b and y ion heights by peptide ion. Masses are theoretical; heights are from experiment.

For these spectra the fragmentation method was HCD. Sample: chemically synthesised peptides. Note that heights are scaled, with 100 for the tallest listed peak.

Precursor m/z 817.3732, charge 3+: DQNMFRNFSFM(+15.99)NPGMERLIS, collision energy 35
106.050=13 <y1>
219.134=14 <y2>
244.093=73 <b2>
358.136=43 <b3>
451.742=39 <y8++>
453.698=4 <b7++>
488.319=15 <y4>
489.176=8 <b4>
527.232=7 <b8++>
570.748=13 <b9++>
617.362=19 <y5>
636.245=3 <b5>
644.282=8 <b10++>
748.402=15 <y6>
792.346=10 <b6>
805.424=35 <y7>
902.476=100 <y8>
906.389=14 <b7>
907.937=4 <y15++>
981.472=13 <y16++>
1016.519=30 <y9>
1046.992=7 <y17++>
1053.457=11 <b8>
1059.951=5 <b17++>
1104.013=10 <y18++>
1140.489=27 <b9>
1163.555=9 <y10>
1287.557=19 <b10>

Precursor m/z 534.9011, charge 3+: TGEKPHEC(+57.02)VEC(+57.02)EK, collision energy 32
147.113=35 <y1>
159.076=30 <b2>
325.666=14 <b6++>
436.186=29 <y3>
470.203=18 <b8++>
545.718=14 <y8++>
565.229=22 <y4>
584.259=37 <b10++>
594.245=47 <y9++>
650.326=25 <b6>
658.292=41 <y10++>
664.297=33 <y5>
722.813=51 <y11++>
728.795=18 <b12++>
751.324=100 <y12++>
824.328=33 <y6>
1187.482=22 <y9>

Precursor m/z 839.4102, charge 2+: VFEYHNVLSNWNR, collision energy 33
175.119=13 <y1>
247.144=43 <b2>
289.162=7 <y2>
376.187=33 <b3>
475.241=8 <y3>
539.250=3 <b4>
570.289=47 <y9++>
589.284=11 <y4>
651.821=19 <y10++>
676.309=54 <b5>
676.316=54 <y5>
716.342=10 <y11++>
789.400=62 <y6>
789.876=16 <y12++>
888.469=42 <y7>
1002.504=100 <b8>
1002.512=100 <y8>
1089.536=1 <b9>
1139.570=50 <y9>
1203.579=1 <b10>
1302.634=16 <y10>
1431.676=11 <y11>
1578.745=1 <y12>

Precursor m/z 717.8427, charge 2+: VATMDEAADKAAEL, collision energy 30
132.102=13 <y1>
171.113=34 <b2>
261.145=7 <y2>
272.160=38 <b3>
518.228=6 <b5>
531.314=8 <y5>
646.341=15 <y6>
717.378=100 <y7>
788.415=19 <y8>
917.457=15 <y9>
1032.467=30 <b10>
1032.484=30 <y10>
1103.504=6 <b11>
1163.525=13 <y11>
1174.541=14 <b12>
1264.573=11 <y12>

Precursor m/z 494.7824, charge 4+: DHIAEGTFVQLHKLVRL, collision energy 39
132.102=31 <y1>
219.111=2 <b4++>
253.093=100 <b2>
288.203=8 <y2>
314.729=2 <y5++>
362.667=1 <b7++>
366.177=64 <b3>
383.258=34 <y6++>
387.271=20 <y3>
418.268=2 <y10+++>
437.214=36 <b4>
439.800=12 <y7++>
500.355=33 <y4>
503.830=15 <y8++>
553.364=42 <y9++>
566.257=12 <b5>
575.345=5 <y15+++>
623.278=14 <b6>
626.898=21 <y10++>
628.450=41 <y5>
677.422=2 <y11++>
724.326=3 <b7>
765.509=40 <y6>
878.593=20 <y7>
1006.652=11 <y8>

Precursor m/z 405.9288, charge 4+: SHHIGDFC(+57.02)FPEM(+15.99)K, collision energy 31
147.113=13 <y1>
225.098=16 <b2>
260.625=23 <y4++>
266.635=6 <b5++>
294.148=46 <y2>
324.148=94 <b6++>
362.157=39 <b3>
397.683=46 <b7++>
423.191=40 <y3>
475.241=22 <b4>
477.698=15 <b8++>
520.244=100 <y4>
532.263=8 <b5>
647.290=87 <b6>
667.312=1 <y5>
794.358=41 <b7>
954.389=4 <b8>

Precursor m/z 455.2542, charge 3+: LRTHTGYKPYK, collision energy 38
147.113=100 <y1>
186.124=12 <b3++>
254.653=32 <b4++>
270.192=12 <b2>
305.177=19 <b5++>
310.176=29 <y2>
333.688=16 <b6++>
407.229=97 <y3>
479.267=15 <b8++>
508.299=42 <b4>
527.793=19 <b9++>
535.324=14 <y4>
609.325=14 <b10++>
666.368=14 <b6>
829.432=17 <b7>
957.526=20 <b8>

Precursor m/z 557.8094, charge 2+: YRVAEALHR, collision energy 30
175.119=100 <y1>
312.178=4 <y2>
320.172=14 <b2>
402.224=5 <b7++>
425.262=4 <y3>
470.754=4 <b8++>
496.299=23 <y4>
619.320=27 <b5>
625.342=5 <y5>
690.357=4 <b6>
696.379=30 <y6>
795.447=53 <y7>
803.441=34 <b7>
940.500=70 <b8>

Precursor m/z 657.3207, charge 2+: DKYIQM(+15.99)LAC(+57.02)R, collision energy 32
175.119=19 <y1>
244.129=87 <b2>
335.150=21 <y2>
397.686=2 <y6++>
398.189=1 <b6++>
406.187=36 <y3>
407.193=94 <b3>
454.228=3 <y7++>
519.271=34 <y4>
520.277=37 <b4>
535.760=4 <y8++>
599.807=24 <y9++>
666.306=43 <y5>
794.365=100 <y6>
795.371=30 <b6>
907.449=83 <y7>
908.455=31 <b7>
979.492=4 <b8>
1070.512=76 <y8>

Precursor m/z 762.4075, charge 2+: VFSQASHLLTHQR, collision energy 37
175.119=43 <y1>
247.144=60 <b2>
303.178=23 <y2>
440.236=43 <y3>
541.284=46 <y4>
639.339=54 <y11++>
654.368=100 <y5>
767.452=87 <y6>
904.511=83 <y7>
991.543=90 <y8>
1062.580=70 <y9>
1277.671=74 <y11>

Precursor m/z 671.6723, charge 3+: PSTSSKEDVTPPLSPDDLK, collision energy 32
147.113=26 <y1>
185.092=22 <b2>
260.197=30 <y2>
286.140=9 <b3>
375.224=8 <y3>
416.688=5 <b8++>
442.740=11 <y8++>
466.222=10 <b9++>
491.266=100 <y9++>
516.746=5 <b10++>
541.790=3 <y10++>
565.272=12 <b11++>
587.304=19 <y5>
588.299=12 <b6>
674.336=20 <y6>
787.420=10 <y7>
832.368=8 <b8>
884.472=53 <y8>
931.437=11 <b9>
958.478=8 <y18++>
981.525=46 <y9>
1032.484=24 <b10>
1082.573=6 <y10>

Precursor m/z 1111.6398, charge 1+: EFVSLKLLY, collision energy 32
182.081=1 <y1>
277.118=67 <b2>
295.165=6 <y2>
376.187=35 <b3>
408.249=1 <y3>
463.219=37 <b4>
536.344=31 <y4>
576.303=21 <b5>
649.428=4 <y5>
704.398=13 <b6>
736.460=2 <y6>
817.482=100 <b7>
930.566=28 <b8>

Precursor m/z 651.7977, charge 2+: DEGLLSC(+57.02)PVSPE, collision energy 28
148.060=22 <y1>
245.077=9 <b2>
245.113=100 <y2>
302.098=18 <b3>
332.145=31 <y3>
415.182=14 <b4>
528.266=22 <y5>
615.298=5 <b6>
688.297=6 <y6>
775.329=7 <y7>
971.450=2 <b9>
1058.482=4 <b10>